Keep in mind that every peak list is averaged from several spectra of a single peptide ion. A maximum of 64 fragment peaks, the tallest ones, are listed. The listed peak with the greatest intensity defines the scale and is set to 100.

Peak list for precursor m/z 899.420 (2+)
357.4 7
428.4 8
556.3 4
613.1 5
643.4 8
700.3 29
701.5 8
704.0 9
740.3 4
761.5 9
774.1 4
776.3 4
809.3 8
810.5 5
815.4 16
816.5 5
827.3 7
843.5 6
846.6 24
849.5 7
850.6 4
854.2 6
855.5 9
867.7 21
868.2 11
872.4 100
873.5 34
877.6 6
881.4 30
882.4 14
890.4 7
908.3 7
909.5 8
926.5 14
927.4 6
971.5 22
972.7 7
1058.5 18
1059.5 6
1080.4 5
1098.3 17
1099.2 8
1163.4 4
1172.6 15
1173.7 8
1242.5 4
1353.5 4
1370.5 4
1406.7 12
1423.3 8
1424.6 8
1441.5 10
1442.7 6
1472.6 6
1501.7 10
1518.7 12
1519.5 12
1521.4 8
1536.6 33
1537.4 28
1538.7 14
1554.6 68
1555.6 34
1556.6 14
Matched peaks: {"357.4": "y(3) +LPK", "556.3": "y(5) +QA", "643.4": "y(6) +S", "700.3": "y(7) +G", "815.4": "y(8) +D", "872.4": "y(9) +G", "971.5": "y(10) +V", "1058.5": "y(11) +S", "1172.6": "y(12) +N", "1406.7": "y(14) +SM(+15.99)", "704.0": "y(14)(2+)", "761.5": "y(15)(2+) +D", "740.3": "b(6)", "827.3": "b(7) +S", "1098.3": "b(10) +VGD", "1242.5": "b(12) +GS", "1370.5": "b(13) +Q", "1441.5": "b(14) +A", "1554.6": "b(15) +L", "809.3": "b(7)-H2O", "908.3": "b(8)-H2O", "1080.4": "b(10)-H2O", "1353.5": "b(13)-NH3", "1424.6": "b(14)-NH3", "1536.6": "b(15)-H2O", "890.4": "precursor-H2O(2+)", "816.5": "y(8) iso1", "873.5": "y(9) iso1", "1059.5": "y(11) iso1", "1099.2": "b(10) iso1", "1173.7": "y(12) iso1", "1442.7": "b(14) iso1", "1537.4": "b(15)-H2O iso1", "1555.6": "b(15) iso1"}
Sequences that fit: {"LYDSM(+15.99)NSVGDGSQALPK": "99%"}
Modifications: oxidation on M5
Chemical formula: C75H120N20O29S
Calculated monoisotopic mass: 1796.8251 Da
Intensity explained: 66%
Bonds covered: 13 of 16
Source protein: Uncharacterized protein C1105.01 (SPBC1105.01, Q9Y824)
Protein positions: 691-707

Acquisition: The sample was prepared from Schizosaccharomyces pombe. Fragmented by CID. Fragments were measured at unit resolution, so match them within 0.5 m/z.